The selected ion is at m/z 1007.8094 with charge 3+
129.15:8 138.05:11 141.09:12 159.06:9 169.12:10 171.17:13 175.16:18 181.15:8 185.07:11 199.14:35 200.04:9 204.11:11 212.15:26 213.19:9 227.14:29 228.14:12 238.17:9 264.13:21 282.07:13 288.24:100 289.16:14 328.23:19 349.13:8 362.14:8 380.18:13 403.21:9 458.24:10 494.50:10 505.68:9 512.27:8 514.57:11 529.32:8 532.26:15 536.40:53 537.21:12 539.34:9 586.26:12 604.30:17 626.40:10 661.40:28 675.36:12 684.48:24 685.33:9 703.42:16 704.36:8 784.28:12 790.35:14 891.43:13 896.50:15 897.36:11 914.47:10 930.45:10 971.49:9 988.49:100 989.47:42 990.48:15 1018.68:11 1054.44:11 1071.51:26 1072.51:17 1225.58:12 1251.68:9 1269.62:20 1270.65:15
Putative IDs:
1. LLTPNPGYGTQVGTSPAPTT(ph)PTEEEDLR - 85%
2. LLTPNPGYGTQVGTSPAPT(ph)TPTEEEDLR - 10%
Positional isomers that this scan does not fully resolve.
PTMs: phosphorylation on T20
Formula: C127H202N33O50P
Calculated mass: 3020.4016 Da
Precursor mass error: +1.6 ppm
Bonds covered: 12 of 27
Protein's organism: Mus musculus
Observed mass: 3020.406 Da
Order not fixed by the main ion series: P4-N5, P6-A17, P18-T20
Peak assignments for the leading candidate: y1 = 175.16, y2 = 288.24, y3 = 403.21, y4 = 532.26, y5 = 661.40, y6 = 790.35, y7 = 891.43, y8 = 988.49, y11²⁺ = 684.48, b2 = 227.14, b3 = 328.23, b5 = 539.34, y8-NH3 = 971.49, y9-H3PO4 = 1071.51, y9-H3PO4²⁺ = 536.40, y11-H3PO4 = 1269.62, b7-H2O = 675.36, b9-NH3 = 896.50, a2 = 199.14, b9-NH3+i = 897.36, y8+i = 989.47, y9-H3PO4+i = 1072.51, y11-H3PO4+i = 1270.65

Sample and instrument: Sample origin: Mus musculus. Note that the instrument was Orbitrap Fusion Lumos. MS2 resolution: low (0.5 m/z tolerance).